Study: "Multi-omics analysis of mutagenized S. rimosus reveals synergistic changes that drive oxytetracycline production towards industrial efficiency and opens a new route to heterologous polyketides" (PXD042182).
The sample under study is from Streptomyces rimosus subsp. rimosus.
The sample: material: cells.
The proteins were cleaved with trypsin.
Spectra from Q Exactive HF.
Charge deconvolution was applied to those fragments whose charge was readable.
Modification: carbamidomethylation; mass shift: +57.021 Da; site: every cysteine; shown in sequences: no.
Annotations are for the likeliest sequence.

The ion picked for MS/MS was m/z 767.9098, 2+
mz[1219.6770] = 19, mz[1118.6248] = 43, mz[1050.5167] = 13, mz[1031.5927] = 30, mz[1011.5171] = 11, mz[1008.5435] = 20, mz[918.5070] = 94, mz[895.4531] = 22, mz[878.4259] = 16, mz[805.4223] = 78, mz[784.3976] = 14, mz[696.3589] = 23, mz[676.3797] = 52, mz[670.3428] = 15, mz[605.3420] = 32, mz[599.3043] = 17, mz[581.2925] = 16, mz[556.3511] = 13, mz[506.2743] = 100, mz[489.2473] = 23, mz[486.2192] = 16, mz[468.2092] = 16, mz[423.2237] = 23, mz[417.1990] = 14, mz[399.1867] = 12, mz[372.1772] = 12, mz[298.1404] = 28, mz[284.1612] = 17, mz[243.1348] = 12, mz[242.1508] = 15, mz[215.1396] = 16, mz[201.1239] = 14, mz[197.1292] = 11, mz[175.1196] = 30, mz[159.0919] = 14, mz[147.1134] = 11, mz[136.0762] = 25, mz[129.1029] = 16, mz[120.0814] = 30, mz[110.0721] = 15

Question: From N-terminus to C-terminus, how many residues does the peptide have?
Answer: 14 residues.

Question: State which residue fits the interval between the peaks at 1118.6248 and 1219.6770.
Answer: Peak-to-peak difference 101.0522; matches threonine (T), residue mass 101.0477.

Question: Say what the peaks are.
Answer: 175.1196 y1; 506.2743 y4; 605.3420 y5; 676.3797 y6; 805.4223 y7; 918.5070 y8; 1031.5927 y9; 1118.6248 y10; 1219.6770 y11; 417.1990 b4; 489.2473 y4-NH3; 298.1404 b3-H2O; 399.1867 b4-H2O; 486.2192 b5-H2O; 599.3043 b6-H2O; 197.1292 VP internal; 201.1239 SL internal; 215.1396 LT internal; 243.1348 LE internal; 284.1612 VPS internal; 120.0814 immonium F

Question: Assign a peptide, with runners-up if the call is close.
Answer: DSLTSLLEAVPSFR, 99%

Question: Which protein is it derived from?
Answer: DUF3071 domain-containing protein (SRIMR7_09955, A0ABY3YYT3), residues 248 to 261.

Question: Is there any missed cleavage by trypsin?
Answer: No missed cleavages.

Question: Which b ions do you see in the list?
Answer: b4.